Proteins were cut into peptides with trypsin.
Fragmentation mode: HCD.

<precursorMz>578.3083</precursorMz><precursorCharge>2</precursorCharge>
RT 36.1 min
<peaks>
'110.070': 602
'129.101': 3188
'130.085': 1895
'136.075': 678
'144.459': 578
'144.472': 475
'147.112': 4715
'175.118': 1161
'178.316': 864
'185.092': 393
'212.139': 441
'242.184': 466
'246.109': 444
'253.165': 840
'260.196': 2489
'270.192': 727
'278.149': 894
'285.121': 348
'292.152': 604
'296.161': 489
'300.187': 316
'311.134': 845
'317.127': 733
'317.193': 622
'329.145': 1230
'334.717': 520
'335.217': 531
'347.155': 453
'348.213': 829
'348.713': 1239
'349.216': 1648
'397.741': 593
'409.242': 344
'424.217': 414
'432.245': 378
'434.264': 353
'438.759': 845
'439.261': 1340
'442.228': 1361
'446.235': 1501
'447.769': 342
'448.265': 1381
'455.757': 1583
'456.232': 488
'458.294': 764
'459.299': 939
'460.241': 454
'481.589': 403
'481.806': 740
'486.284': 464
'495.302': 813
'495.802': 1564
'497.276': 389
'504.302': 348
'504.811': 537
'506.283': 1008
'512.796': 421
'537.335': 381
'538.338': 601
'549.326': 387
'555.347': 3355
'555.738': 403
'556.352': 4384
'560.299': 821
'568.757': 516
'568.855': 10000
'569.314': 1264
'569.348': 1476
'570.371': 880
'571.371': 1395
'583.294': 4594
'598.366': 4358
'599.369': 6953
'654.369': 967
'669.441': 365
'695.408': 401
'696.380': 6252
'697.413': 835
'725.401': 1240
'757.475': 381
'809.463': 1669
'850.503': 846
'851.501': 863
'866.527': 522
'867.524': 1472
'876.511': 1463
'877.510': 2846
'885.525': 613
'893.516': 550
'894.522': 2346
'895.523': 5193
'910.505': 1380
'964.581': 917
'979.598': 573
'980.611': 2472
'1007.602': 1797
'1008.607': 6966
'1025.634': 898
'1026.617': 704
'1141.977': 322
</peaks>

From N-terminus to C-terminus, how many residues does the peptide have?
The peptide is 11 residues long.

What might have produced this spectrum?
SGTTILHEAAR (0.99)

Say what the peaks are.
110.070 = immonium H, 175.118 = y1, 246.109 = b3, 292.152 = y5^2+, 317.193 = y3, 329.145 = b4-H2O, 347.155 = b4, 432.245 = a5, 442.228 = b5-H2O, 446.235 = y4, 455.757 = y8^2+, 460.241 = b5, 497.276 = y9-H2O^2+, 506.283 = y9^2+, 583.294 = y5, 696.380 = y6, 809.463 = y7, 910.505 = y8

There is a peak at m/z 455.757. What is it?
That peak, m/z 455.757, is y8^2+: the last 8 residues (TILHEAAR), charge 2+.